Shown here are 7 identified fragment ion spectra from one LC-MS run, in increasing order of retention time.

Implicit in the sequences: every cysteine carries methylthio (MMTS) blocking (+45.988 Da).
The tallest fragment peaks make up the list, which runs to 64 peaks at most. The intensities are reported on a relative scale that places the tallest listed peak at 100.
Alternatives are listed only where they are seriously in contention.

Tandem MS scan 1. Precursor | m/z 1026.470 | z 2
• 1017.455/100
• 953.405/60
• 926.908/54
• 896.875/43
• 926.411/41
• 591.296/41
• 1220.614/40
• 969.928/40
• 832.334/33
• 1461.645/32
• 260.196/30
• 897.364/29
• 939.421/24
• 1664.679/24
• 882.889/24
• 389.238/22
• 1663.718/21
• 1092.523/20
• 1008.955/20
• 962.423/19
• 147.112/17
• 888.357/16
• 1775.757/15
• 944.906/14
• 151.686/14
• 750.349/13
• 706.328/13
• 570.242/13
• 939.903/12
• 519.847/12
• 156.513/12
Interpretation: LSSGNEEDKKEEDSDEIK
Estimated probability: 0.99
Matched intensity: 78% | Backbone bonds with an ion: 10 of 17 | Source protein: Cysteine and histidine-rich domain-containing protein 1 (Chordc1, D4A4T9) | Protein positions: 135-152 | Measured neutral mass: 2050.925 Da
Interpreted peaks:
- 147.11: y1
- 260.20: y2
- 389.24: y3
- 591.30: y5
- 706.33: y6
- 1092.52: y9
- 1220.61: y10
- 882.89: y15^2
- 926.41: y16^2
- 969.93: y17^2
- 832.33: b8
- 1461.65: b13
- 1663.72: b15
- 896.88: b16^2
- 953.41: b17^2
- 570.24: b6-H2O
- 888.36: b16-NH3^2
- 944.91: b17-NH3^2
- 1017.46: precursor-H2O^2
- 926.91: y16^2 iso1

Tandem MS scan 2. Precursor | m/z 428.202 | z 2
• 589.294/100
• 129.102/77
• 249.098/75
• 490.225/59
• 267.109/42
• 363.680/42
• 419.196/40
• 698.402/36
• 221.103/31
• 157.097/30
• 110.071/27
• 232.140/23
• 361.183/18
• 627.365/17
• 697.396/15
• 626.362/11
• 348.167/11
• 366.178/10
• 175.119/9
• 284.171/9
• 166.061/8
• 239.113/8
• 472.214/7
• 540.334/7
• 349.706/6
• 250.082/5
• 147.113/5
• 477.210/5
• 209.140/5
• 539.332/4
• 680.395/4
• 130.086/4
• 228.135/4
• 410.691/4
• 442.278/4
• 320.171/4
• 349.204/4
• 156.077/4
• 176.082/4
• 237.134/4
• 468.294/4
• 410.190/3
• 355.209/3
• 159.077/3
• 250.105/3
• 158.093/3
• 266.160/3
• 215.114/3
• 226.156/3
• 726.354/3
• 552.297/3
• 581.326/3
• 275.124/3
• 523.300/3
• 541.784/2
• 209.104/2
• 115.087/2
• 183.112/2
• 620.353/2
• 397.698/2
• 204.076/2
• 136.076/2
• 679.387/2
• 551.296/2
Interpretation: EHVADER
Estimated probability: 0.98
Matched intensity: 48% | Backbone bonds with an ion: 4 of 6 | Source protein: Methyltransferase like 7A, isoform CRA_a (Mettl7a, A6KCI6) | Protein positions: 123-129 | Measured neutral mass: 854.389 Da
Interpreted peaks:
- 175.12: y1
- 490.23: y4
- 589.29: y5
- 726.35: y6
- 363.68: y6^2
- 267.11: b2
- 366.18: b3
- 158.09: y1-NH3
- 472.21: y4-H2O
- 249.10: b2-H2O
- 348.17: b3-H2O
- 239.11: a2
- 209.14: internal-HV-CO
- 237.13: internal-HV
- 110.07: immonium H

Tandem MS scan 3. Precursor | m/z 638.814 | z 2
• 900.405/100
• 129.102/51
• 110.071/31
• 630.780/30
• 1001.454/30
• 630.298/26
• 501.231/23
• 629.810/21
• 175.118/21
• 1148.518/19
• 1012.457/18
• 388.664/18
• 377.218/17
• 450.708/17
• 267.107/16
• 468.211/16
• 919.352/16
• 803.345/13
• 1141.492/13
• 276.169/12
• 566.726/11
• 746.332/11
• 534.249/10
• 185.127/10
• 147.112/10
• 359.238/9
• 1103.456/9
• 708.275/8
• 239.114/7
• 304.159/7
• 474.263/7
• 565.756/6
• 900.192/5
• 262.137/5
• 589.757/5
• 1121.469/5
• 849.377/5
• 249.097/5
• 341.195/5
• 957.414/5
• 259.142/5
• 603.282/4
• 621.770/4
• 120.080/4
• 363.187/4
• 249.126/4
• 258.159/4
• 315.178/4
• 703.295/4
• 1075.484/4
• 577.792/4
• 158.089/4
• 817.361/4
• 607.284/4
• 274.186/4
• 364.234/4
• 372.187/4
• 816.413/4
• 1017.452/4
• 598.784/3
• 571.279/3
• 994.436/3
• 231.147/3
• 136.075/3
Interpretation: KFTPGPDTEER
Estimated probability: 0.99
Matched intensity: 49% | Backbone bonds with an ion: 8 of 10 | Source protein: Thiamine-triphosphatase (Thtpa, Q8CGV7) | Protein positions: 11-21 | Measured neutral mass: 1275.613 Da
Interpreted peaks:
- 175.12: y1
- 304.16: y2
- 534.25: y4
- 746.33: y6
- 803.35: y7
- 900.41: y8
- 450.71: y8^2
- 1001.45: y9
- 501.23: y9^2
- 1148.52: y10
- 276.17: b2
- 377.22: b3
- 474.26: b4
- 372.19: b7^2
- 158.09: y1-NH3
- 565.76: y10-H2O^2
- 258.16: b2-H2O
- 259.14: b2-NH3
- 363.19: b7-H2O^2
- 629.81: precursor-H2O^2
- 630.30: precursor-NH3^2
- 120.08: immonium F
Apparently also in the isolation window: HEYFMHATDK (2+, m/z 639.78): y1 147.11, y2 262.14, b2 267.11, y5 571.28, b5 708.28, y8 1012.46, y9 1141.49

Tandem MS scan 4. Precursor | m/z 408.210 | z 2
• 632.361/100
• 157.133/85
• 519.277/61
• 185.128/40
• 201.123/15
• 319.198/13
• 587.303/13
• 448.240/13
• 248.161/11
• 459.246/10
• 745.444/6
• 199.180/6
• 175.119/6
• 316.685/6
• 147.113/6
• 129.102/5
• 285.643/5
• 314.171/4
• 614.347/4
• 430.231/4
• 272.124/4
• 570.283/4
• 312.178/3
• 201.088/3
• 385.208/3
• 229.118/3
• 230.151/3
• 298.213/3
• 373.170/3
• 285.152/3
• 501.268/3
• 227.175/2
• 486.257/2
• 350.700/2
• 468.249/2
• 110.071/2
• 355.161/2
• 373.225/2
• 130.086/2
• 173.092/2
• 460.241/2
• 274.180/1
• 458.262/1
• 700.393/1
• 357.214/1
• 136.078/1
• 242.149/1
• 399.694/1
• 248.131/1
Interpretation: DIHMATK
Estimated probability: 0.98
Matched intensity: 18% | Backbone bonds with an ion: 5 of 6 | Measured neutral mass: 814.405 Da
Interpreted peaks:
- 147.11: y1
- 248.16: y2
- 319.20: y3
- 587.30: y5
- 700.39: y6
- 350.70: y6^2
- 229.12: b2
- 129.10: y1-H2O
- 130.09: y1-NH3
- 230.15: y2-H2O
- 285.15: y5-H2O^2
- 285.64: y5-NH3^2
- 201.12: a2
- 399.69: precursor-NH3^2
- 110.07: immonium H

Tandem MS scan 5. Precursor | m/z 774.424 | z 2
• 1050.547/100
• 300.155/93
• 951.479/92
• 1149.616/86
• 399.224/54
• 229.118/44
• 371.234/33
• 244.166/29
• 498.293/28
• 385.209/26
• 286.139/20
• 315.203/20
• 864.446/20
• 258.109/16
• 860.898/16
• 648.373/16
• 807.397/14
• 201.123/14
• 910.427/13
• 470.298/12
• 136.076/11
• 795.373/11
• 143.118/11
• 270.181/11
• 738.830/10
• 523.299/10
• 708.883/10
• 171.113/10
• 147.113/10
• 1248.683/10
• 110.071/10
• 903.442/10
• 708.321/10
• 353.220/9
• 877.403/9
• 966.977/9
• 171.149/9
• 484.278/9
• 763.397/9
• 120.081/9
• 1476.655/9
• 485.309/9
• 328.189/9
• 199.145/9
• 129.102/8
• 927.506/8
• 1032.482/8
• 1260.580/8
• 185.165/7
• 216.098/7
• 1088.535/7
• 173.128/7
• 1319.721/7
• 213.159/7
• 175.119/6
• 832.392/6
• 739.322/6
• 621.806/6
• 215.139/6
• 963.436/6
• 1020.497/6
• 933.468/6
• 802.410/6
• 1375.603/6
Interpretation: LDAVVVSTDYGLAPK
Estimated probability: 0.99
Matched intensity: 69% | Backbone bonds with an ion: 12 of 14 | Source protein: Arylacetamide deacetylase (Aadac, Q9QZH8) | Protein positions: 135-149 | Measured neutral mass: 1546.833 Da
Interpreted peaks:
- 147.11: y1
- 244.17: y2
- 315.20: y3
- 485.31: y5
- 648.37: y6
- 763.40: y7
- 864.45: y8
- 951.48: y9
- 1050.55: y10
- 1149.62: y11
- 1248.68: y12
- 1319.72: y13
- 229.12: b2
- 300.16: b3
- 399.22: b4
- 498.29: b5
- 129.10: y1-H2O
- 933.47: y9-H2O
- 201.12: a2
- 470.30: a5
- 143.12: internal-AV-CO
- 171.11: internal-AV
- 171.15: internal-VV-CO
- 199.15: internal-VV
- 270.18: internal-AVV
- 286.14: internal-DAV
- 385.21: internal-DAVV
- 136.08: immonium Y

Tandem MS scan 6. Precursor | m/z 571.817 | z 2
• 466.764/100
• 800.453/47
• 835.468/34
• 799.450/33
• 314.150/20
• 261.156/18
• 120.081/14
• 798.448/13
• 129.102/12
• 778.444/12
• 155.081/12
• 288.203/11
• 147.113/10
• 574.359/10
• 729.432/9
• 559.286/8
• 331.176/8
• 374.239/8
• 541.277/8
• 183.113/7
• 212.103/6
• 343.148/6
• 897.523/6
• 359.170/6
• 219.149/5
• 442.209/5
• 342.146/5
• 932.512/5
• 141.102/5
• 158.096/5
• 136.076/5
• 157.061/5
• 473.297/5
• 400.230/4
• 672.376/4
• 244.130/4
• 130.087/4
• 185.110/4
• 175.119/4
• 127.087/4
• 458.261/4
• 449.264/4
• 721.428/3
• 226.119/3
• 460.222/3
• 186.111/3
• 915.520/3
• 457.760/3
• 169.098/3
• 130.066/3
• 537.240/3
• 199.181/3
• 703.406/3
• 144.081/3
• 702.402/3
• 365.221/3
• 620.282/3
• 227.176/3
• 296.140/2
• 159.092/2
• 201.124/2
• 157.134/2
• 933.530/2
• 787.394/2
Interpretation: [Gln->pyro-Glu]-QVPGGFTVINK
Estimated probability: 0.99
Matched intensity: 52% | Backbone bonds with an ion: 8 of 10 | Source protein: Homogentisate 1,2-dioxygenase (Hgd, A6IR88) | Protein positions: 238-248 | Measured neutral mass: 1141.619 Da
Interpreted peaks:
- 147.11: y1
- 261.16: y2
- 374.24: y3
- 574.36: y5
- 721.43: y6
- 778.44: y7
- 835.47: y8
- 932.51: y9
- 466.76: y9^2
- 129.10: y1-H2O
- 130.09: y1-NH3
- 244.13: y2-NH3
- 703.41: y6-H2O
- 457.76: y9-H2O^2
- 183.11: a2
- 127.09: internal-PG-CO
- 155.08: internal-PG
- 201.12: internal-TV
- 212.10: internal-PGG
- 359.17: internal-PGGF
- 460.22: internal-PGGFT
- 559.29: internal-PGGFTV
- 120.08: immonium F
- 458.26: y9-H2O^2 iso1

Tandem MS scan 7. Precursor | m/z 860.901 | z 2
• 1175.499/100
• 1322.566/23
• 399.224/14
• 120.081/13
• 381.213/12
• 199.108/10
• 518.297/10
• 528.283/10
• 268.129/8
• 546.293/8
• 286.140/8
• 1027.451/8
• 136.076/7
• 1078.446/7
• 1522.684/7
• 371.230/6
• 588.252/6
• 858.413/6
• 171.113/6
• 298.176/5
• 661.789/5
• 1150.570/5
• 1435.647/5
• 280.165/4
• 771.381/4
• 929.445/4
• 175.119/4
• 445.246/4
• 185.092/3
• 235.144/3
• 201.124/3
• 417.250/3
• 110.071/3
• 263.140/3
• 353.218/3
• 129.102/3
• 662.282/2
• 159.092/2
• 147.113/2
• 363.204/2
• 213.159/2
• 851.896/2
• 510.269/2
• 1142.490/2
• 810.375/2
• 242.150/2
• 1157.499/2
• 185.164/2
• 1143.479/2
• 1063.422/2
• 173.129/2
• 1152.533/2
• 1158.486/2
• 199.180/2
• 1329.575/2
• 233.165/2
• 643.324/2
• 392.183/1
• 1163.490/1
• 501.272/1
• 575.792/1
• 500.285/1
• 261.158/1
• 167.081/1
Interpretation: TPSLFPCASGAFSSFR
Estimated probability: 0.99
Matched intensity: 81% | Backbone bonds with an ion: 11 of 15 | Source protein: Galectin-3-binding protein (Lgals3bp, O70513) | Protein positions: 544-559 | Measured neutral mass: 1719.787 Da
Interpreted peaks:
- 175.12: y1
- 643.32: y5
- 771.38: y7
- 858.41: y8
- 929.45: y9
- 1078.45: y10
- 1175.50: y11
- 588.25: y11^2
- 1322.57: y12
- 661.79: y12^2
- 1435.65: y13
- 1522.68: y14
- 810.38: y15^2
- 199.11: b2
- 286.14: b3
- 399.22: b4
- 546.29: b5
- 1157.50: y11-H2O
- 268.13: b3-H2O
- 381.21: b4-H2O
- 528.28: b5-H2O
- 171.11: a2
- 371.23: a4
- 518.30: a5
- 851.90: precursor-H2O^2
- 167.08: internal-PS-H2O
- 173.13: internal-SL-CO
- 185.09: internal-PS
- 201.12: internal-SL
- 233.17: internal-LF-CO
- 261.16: internal-LF
- 280.17: internal-PSL-H2O
- 298.18: internal-PSL
- 445.25: internal-PSLF
- 120.08: immonium F

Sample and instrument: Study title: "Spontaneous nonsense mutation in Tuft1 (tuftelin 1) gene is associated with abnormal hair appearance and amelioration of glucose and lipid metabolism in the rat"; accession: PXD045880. Source organism: Rattus norvegicus. The sample: strain: BXH6 recombinant inbred; material: liver; genotype: wild type. Proteins were proteolysed with trypsin. Run on Orbitrap Exploris 480, fragmented with HCD.